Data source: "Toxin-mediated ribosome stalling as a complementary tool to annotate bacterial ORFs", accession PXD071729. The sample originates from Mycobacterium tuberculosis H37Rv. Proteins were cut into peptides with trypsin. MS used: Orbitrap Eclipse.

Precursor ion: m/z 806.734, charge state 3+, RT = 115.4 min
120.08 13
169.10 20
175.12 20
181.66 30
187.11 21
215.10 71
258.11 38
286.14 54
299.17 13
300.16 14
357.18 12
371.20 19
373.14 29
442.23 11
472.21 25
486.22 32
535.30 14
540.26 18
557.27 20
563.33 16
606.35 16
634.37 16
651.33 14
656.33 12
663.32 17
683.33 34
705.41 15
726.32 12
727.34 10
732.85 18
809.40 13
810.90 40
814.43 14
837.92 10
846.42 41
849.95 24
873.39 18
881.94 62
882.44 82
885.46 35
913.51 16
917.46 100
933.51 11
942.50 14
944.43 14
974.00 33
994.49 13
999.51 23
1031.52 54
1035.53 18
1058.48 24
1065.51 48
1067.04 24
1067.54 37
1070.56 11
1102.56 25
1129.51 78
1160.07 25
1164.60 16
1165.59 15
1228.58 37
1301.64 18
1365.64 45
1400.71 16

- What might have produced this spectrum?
  VDAADLAAAGVVHVANAFGEM(ox)FAR
Reliability: 99%

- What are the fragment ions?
  175.12 = y1 +R | 540.26 = y4 +M(ox)FA | 726.32 = y6 +GE | 873.39 = y7 +F | 944.43 = y8 +A | 1058.48 = y9 +N | 1129.51 = y10 +A | 1228.58 = y11 +V | 1365.64 = y12 +H | 683.33 = y12^2 | 732.85 = y13^2 +V | 810.90 = y15^2 +GV | 846.42 = y16^2 +A | 881.94 = y17^2 +A | 917.46 = y18^2 +A | 974.00 = y19^2 +L | 1031.52 = y20^2 +D | 1067.04 = y21^2 +A | 1102.56 = y22^2 +A | 1160.07 = y23^2 +D | 215.10 = b2 +VD | 286.14 = b3 +A | 357.18 = b4 +A | 472.21 = b5 +D | 656.33 = b7 +LA | 809.40 = y7-CH4SO | 1065.51 = y10-CH4SO | 1301.64 = y12-CH4SO | 1400.71 = y13-CH4SO | 814.43 = y16-CH4SO^2 | 849.95 = y17-CH4SO^2 | 885.46 = y18-CH4SO^2 | 1070.56 = y22-CH4SO^2 | 187.11 = a2 | 258.11 = internal DAA | 299.17 = internal AAGV | 300.16 = internal ADL | 371.20 = internal AADL | 373.14 = internal DAAD | 120.08 = immonium F | 882.44 = y17^2+i | 1067.54 = y21^2+i

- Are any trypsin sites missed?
  Zero.

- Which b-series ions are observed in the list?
  b2, b3, b4, b5 and b7.

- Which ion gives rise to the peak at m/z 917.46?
  mz=917.46; ion=y18^2; description=the last 18 residues (AAAGVVHVANAFGEMFAR), charge 2+

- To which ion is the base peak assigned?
  Ion y18^2 is the peak at m/z 917.46: the last 18 residues (AAAGVVHVANAFGEMFAR), charge 2+.